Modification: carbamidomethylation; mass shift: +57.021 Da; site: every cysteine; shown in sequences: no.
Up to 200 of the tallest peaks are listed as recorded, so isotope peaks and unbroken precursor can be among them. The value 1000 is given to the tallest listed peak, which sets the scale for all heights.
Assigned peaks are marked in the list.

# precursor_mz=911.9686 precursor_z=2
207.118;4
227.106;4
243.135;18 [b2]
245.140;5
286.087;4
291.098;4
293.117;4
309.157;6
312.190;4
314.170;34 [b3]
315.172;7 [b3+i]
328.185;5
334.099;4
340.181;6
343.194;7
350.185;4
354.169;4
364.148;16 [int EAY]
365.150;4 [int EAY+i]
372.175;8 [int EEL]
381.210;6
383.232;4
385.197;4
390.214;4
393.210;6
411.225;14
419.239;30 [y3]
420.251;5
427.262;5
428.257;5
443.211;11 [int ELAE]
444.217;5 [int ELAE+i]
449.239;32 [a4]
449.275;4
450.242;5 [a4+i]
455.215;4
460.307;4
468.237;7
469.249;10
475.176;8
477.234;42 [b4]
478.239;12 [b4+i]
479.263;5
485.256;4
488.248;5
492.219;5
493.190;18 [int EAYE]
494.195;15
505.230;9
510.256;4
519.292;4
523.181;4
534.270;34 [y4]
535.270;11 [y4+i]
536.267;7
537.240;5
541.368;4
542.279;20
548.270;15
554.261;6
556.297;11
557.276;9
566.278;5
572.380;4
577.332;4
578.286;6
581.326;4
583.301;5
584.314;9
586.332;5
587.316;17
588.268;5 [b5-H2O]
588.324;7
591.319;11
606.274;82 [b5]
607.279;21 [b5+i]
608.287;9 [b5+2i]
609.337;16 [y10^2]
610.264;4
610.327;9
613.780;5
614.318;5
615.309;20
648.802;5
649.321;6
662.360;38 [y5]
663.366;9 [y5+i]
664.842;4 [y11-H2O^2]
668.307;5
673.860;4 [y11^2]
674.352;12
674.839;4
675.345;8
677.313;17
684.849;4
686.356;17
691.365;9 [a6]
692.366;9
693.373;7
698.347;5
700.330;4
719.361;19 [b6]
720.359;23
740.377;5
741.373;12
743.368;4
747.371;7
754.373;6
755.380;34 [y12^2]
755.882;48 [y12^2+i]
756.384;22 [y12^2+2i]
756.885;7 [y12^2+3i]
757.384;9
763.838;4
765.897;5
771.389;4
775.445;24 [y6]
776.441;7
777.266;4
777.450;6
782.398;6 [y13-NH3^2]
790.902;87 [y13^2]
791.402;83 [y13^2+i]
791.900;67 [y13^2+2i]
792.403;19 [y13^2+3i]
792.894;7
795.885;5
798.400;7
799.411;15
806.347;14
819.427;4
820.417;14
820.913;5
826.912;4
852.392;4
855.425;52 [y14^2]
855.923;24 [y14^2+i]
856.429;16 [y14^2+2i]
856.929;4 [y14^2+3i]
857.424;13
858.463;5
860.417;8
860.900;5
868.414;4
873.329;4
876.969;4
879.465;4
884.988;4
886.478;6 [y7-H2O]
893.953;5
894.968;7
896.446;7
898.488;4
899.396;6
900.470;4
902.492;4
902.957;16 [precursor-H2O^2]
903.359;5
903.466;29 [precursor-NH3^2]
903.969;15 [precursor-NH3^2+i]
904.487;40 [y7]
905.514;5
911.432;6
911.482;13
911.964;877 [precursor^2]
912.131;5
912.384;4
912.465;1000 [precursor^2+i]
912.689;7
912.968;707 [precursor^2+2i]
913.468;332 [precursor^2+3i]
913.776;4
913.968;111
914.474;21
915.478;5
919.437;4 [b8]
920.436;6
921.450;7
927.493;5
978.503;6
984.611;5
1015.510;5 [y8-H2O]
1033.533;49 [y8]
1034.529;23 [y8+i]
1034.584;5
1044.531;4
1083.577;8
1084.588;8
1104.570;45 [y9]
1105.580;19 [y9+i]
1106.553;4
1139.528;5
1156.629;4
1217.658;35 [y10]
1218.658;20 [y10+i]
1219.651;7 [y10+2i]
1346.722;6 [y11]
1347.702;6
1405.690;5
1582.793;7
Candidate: IEAYELAEELKDIMR [0.99]
Error: +2.4 ppm
Explained intensity: 80%
Backbone bonds with an ion: 12 of 14
Observed mass: 1821.923 Da
Order taken from the database: I13-R15

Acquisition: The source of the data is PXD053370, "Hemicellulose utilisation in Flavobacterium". Species sampled: Flavobacterium sp. F52. Conditions of this sample: strain: DSM2064 (UW101); material: whole cells; medium: minimal A medium with xyloglucan. Enzyme used for proteolysis: trypsin. Instrument used: Orbitrap Fusion.